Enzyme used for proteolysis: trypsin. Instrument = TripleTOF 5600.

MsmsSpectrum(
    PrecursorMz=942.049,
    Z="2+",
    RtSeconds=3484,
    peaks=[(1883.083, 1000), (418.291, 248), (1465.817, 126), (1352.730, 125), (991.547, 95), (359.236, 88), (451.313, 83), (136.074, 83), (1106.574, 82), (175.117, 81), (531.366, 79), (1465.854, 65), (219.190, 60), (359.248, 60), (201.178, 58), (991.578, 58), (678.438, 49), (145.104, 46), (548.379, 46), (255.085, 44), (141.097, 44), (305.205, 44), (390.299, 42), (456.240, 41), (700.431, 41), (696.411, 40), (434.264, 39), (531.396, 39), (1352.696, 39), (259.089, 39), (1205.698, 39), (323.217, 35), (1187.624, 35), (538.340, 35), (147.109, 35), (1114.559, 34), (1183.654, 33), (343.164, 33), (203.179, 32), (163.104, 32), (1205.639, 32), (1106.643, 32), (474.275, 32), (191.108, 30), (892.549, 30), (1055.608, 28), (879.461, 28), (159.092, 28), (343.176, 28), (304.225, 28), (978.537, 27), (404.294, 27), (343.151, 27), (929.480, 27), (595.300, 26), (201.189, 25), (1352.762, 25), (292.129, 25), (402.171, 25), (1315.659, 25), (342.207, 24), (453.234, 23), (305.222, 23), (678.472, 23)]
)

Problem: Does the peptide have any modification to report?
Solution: Yes, this peptide carries an iTRAQ 8-plex tag on the N-terminus.

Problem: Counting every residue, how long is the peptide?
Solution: It has 13 residues.

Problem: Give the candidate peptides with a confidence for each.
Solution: (+304.21)-ILFVDYQLLEVAR
Probability correct: 99%

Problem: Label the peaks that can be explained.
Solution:
- y1, 175.117
- y4, 474.275
- y6, 700.431
- y8, 991.547
- y9, 1106.574
- y10, 1205.639
- y11, 1352.730
- y12, 1465.817
- b1, 418.291
- b2, 531.366
- b3, 678.438
- b5, 892.549
- b6, 1055.608
- b7, 1183.654
- y6-NH3^2+, 342.207
- y10-H2O, 1187.624
- a1, 390.299
- prec, 1883.083
- Imm-Y, 136.074